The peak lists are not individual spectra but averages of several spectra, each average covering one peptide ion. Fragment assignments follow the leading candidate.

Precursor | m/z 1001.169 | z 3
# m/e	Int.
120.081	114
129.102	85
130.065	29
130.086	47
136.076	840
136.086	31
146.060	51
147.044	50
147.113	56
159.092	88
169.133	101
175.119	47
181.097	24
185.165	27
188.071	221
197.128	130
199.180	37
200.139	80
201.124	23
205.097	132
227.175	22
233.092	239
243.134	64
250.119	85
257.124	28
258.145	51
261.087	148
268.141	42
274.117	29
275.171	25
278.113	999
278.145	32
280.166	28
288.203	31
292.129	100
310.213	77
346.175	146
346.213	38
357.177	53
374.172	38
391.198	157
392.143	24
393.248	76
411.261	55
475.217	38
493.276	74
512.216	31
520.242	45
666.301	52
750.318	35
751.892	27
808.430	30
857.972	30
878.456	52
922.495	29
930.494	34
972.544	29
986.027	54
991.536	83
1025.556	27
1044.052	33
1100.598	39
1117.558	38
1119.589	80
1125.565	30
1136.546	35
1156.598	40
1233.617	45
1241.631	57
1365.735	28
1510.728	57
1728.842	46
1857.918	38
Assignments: y1 +W (205.097), y2 +S (292.129), y4 +YG (512.216), y9 (1117.558), y21(2+) (1241.631), b2 +YN (278.113), b3 +I (391.198), b4 +E (520.242), b8 (930.494), y2-H2O (274.117), y6-H2O (750.318), b2-NH3 (261.087), b3-NH3 (374.172), b9-H2O (1025.556), a2 (250.119), int. PV-CO (169.133), int. PV (197.128), int. LS (201.124), int. IE (243.134), int. QQ (257.124), int. PVI (310.213), int. NIE (357.177), int. PVIT (411.261), imm F (120.081), imm Y (136.076), imm W (159.092)
Best candidate: YNIEPVITLSHFEMPLHLVQQYGSW
Reliability: probable, 90%
PTMs: none; Chemical formula: C141H205N33O38S

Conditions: Material from Escherichia coli was analysed. Fragmented using HCD.